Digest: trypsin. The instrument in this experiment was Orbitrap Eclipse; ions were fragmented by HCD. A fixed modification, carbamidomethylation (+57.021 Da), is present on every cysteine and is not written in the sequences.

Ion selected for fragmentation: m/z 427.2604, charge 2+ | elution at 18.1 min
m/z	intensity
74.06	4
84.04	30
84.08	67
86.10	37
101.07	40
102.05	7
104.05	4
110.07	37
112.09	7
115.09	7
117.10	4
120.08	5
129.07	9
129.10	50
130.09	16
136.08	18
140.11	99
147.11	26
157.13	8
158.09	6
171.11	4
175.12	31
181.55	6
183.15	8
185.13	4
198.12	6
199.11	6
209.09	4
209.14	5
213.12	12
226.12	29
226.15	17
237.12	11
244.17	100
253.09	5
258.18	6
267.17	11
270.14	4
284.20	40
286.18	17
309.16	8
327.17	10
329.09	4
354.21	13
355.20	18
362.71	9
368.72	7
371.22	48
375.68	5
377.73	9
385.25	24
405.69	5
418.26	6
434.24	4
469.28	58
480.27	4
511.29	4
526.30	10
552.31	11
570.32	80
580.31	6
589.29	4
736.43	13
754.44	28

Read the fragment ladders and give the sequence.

The neutral mass is 852.506 Da for the 2+ precursor at m/z 427.2604.

The y series goes from the C-terminus, and its starting value is water plus a proton (19.018):
y1 147.11: +128.09 = K
y2 244.17: +97.06 = P
y4 469.28: +225.11 = maybe P + Q; order not shown
y5 570.32: +101.04 = T
y? 754.44: +184.12 = maybe A + L/I; order not shown
Last y -> MH+ (whole peptide): 99.07 = V

b ions: N-terminus first, starting mass one proton (1.007):
b? 284.20: +283.19 = an unresolved gap
b? 385.25: +101.05 = T

So far the sequence reads V[184.12]T[225.11]PK, with masses in place of the unread parts.

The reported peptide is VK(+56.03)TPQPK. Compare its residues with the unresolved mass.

184.12 = K(+56.03) (calculated 184.121)
225.11 = PQ (calculated 225.111)
Whole peptide: calculated 852.507 Da, measured 852.506.

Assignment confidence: probable
Matched peaks:
immonium T: 74.06
immonium Q-NH3: 84.04
immonium K-NH3: 84.08
immonium Q: 101.07
y1-H2O+: 129.10
y1-NH3+: 130.09
y1+: 147.11
y2-H2O+: 226.15
y2+: 244.17
b2-NH3+: 267.17
b2+: 284.20
TPQ-H2O internal: 309.16
TPQ internal: 327.17
y3-H2O+: 354.21
y3-NH3+: 355.20
y6-H2O++: 368.72
y6++: 377.73
b3+: 385.25
precursor-H2O++: 418.26
y4+: 469.28
K(+56.03)TPQ internal: 511.29
y5-H2O+: 552.31
y5+: 570.32
y6-H2O+: 736.43
y6+: 754.44